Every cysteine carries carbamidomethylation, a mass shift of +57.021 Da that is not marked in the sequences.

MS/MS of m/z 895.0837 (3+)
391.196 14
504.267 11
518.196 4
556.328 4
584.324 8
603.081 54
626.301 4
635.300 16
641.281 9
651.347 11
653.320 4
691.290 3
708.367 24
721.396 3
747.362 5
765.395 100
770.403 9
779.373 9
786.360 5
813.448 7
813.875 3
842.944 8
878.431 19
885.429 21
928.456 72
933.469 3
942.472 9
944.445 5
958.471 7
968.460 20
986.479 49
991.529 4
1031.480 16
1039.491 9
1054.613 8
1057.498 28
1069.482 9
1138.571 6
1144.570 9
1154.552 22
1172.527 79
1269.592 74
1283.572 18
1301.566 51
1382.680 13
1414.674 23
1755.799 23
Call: VTVFHWDTPADLEDEYGGFLSER
Estimated confidence: 0.99
Alternatives: none close
Calculated monoisotopic mass: 2682.2238 Da
Error: +2.0 ppm
Share of listed intensity explained: 78%
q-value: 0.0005
Observed mass: 2682.229 Da
Cleavage: one end was not made by the enzyme
Residues whose order the peaks leave open: V1-H5, P9-A10, F19-L20, S21-R23
Fragment assignments:
* 391.196 = y3
* 651.347 = y5
* 708.367 = y6
* 765.395 = y7
* 928.456 = y8
* 1057.498 = y9
* 1172.527 = y10
* 1301.566 = y11
* 1414.674 = y12
* 584.324 = b5
* 770.403 = b6
* 885.429 = b7
* 986.479 = b8
* 1154.552 = b10
* 1269.592 = b11
* 635.300 = b11^2
* 1382.680 = b12
* 813.875 = b14^2
* 1755.799 = b15
* 1039.491 = y9-H2O
* 1283.572 = y11-H2O
* 968.460 = b8-H2O
* 626.301 = b11-H2O^2
* 747.362 = b13-H2O^2
* 556.328 = a5
* 641.281 = internal-PADLED

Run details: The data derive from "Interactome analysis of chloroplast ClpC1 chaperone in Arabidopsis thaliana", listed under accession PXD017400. Material from Arabidopsis thaliana was analysed. Conditions of this sample: material: rosette leaf, StrepTactin affinity eluate. Cleavage enzyme: trypsin. Mass spectrometer: Q Exactive.